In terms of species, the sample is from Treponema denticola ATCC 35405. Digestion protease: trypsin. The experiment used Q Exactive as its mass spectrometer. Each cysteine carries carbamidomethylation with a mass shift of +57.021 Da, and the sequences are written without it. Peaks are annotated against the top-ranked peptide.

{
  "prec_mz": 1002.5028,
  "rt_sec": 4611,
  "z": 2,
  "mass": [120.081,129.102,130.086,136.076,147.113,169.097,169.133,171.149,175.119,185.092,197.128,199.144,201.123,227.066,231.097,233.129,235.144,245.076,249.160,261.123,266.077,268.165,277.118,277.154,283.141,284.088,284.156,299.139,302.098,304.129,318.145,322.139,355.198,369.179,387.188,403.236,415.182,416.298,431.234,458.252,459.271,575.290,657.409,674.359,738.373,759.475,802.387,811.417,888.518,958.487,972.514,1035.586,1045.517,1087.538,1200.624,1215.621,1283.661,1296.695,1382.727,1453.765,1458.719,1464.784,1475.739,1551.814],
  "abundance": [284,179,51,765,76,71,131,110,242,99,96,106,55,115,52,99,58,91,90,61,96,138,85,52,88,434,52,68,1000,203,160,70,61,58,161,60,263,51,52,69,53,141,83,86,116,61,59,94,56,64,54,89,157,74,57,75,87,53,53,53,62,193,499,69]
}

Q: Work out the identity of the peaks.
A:
175.119  y1
416.298  y3
759.475  y6
888.518  y7
1035.586  y8
1296.695  y10
1464.784  y12
1551.814  y13
322.139  b3
304.129  b3-H2O
283.141  internal PAN
120.081  immonium F
136.076  immonium Y

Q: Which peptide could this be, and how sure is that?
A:
1. GTYMSPANFFETIEIKR 99%

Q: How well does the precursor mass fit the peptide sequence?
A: The calculated m/z equals 1002.4984; accordingly, the error equals +4.4 ppm.

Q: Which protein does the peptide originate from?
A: VWFA domain-containing protein (TDE_2694, Q73J82), residues 601 to 617.